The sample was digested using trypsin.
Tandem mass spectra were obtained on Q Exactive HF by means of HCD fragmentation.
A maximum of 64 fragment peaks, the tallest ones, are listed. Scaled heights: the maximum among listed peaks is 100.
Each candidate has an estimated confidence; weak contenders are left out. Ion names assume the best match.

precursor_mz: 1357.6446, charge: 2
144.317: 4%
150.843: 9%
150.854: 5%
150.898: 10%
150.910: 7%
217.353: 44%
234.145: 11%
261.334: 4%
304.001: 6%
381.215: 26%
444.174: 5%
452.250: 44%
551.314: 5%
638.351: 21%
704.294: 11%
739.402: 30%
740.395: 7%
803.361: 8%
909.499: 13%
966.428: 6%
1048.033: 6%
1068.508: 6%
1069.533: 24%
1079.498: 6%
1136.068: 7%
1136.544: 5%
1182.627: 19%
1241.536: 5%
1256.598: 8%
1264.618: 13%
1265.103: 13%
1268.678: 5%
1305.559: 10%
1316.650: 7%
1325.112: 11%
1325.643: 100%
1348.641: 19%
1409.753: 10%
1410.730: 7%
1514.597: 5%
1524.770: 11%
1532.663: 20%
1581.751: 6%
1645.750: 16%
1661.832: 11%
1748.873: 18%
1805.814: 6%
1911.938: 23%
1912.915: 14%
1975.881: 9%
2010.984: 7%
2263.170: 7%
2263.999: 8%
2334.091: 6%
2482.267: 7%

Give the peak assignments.
234.15 [y2 +SK], 381.22 [y3 +F], 452.25 [y4 +A], 551.31 [y5 +V], 638.35 [y6 +S], 739.40 [y7 +T], 909.50 [y9 +GI], 1069.53 [y10 +C[+57.0215]], 1182.63 [y11 +I], 1409.75 [y13 +NI], 1524.77 [y14 +D], 1661.83 [y15 +H], 1748.87 [y16 +S], 1911.94 [y17 +Y], 2010.98 [y18 +V], 1079.50 [y19 2+ +M[+15.9949]], 1136.07 [y20 2+ +L], 1264.62 [y22 2+ +QE], 444.17 [b4], 704.29 [b6 +LM[+15.9949]], 803.36 [b7 +V], 966.43 [b8 +Y], 1305.56 [b11 +SHD], 1532.66 [b13 +NI], 1645.75 [b14 +I], 1805.81 [b15 +C[+57.0215]], 1975.88 [b17 +GI], 2334.09 [b21], 1581.75 [b14-CH4SO], 1325.64 [p-CH4SO 2+], 1348.64 [p-H2O 2+]

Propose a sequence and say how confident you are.
1. ADQELM[+15.9949]VYSHDNIIC[+57.0215]GITSVAFSK [confident]

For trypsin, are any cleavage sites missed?
It has none.

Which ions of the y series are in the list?
y2, y3, y4, y5, y6, y7, y9, y10, y11, y13, y14, y15, y16, y17, y18, y19, y20 and y22.

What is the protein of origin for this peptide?
Guanine nucleotide-binding protein G(I)/G(S)/G(T) subunit beta-1 (gnb1, Q6PH57), residues 257 to 280 (not unique: other genes encoding it, 1).